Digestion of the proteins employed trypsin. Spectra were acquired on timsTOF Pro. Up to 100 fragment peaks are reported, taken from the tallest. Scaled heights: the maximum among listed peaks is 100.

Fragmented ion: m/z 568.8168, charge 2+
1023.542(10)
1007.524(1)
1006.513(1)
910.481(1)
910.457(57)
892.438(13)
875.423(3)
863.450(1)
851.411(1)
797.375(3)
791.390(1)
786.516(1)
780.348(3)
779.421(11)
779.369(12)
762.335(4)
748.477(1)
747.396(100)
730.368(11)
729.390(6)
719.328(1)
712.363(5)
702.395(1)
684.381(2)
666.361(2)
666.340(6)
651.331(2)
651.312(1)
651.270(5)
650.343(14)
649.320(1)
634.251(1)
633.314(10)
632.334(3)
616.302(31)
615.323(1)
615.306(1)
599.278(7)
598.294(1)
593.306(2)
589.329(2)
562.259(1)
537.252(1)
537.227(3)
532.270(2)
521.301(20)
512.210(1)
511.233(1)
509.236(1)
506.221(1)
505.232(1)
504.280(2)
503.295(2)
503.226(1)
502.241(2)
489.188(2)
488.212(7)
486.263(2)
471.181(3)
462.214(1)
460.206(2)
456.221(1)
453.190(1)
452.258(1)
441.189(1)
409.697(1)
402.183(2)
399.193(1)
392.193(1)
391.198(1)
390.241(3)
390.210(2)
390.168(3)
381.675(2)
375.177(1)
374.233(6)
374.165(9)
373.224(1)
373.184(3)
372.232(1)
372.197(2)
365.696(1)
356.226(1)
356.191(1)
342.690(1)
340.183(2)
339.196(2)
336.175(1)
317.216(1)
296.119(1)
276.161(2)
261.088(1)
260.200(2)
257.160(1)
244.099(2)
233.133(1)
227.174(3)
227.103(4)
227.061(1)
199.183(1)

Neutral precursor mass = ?
1135.619 Da, from (m/z − 1.00728) × 2.

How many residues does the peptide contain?
A total of 9 residues.

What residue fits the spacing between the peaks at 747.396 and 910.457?
It works out to 163.061, which fits tyrosine (Y) (residue mass 163.063).

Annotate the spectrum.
{"y2": 260.200, "y3": 374.233, "y4": 521.301, "y5": 650.343, "y6": 747.396, "y7": 910.457, "y8": 1023.542, "b2": 227.174, "b3": 390.241, "y3-H2O": 356.226, "y4-H2O": 503.295, "y4-NH3": 504.280, "y5-H2O": 632.334, "y5-NH3": 633.314, "y6-H2O": 729.390, "y6-NH3": 730.368, "y6-NH3²⁺": 365.696, "y7-H2O": 892.438, "y8-NH3": 1006.513, "b3-H2O": 372.232, "a2": 199.183, "int(PEF)": 374.165, "int(FNK)": 390.210, "int(PEFN)": 488.212, "int(YPEF)": 537.227, "int(PEFNK)": 616.302, "y8-NH3 isotope": 1007.524}

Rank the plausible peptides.
ILYPEFNKL (confident, 99%)

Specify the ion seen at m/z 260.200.
The m/z 260.200 peak is y2, meaning the last 2 residues (KL), charge 1+.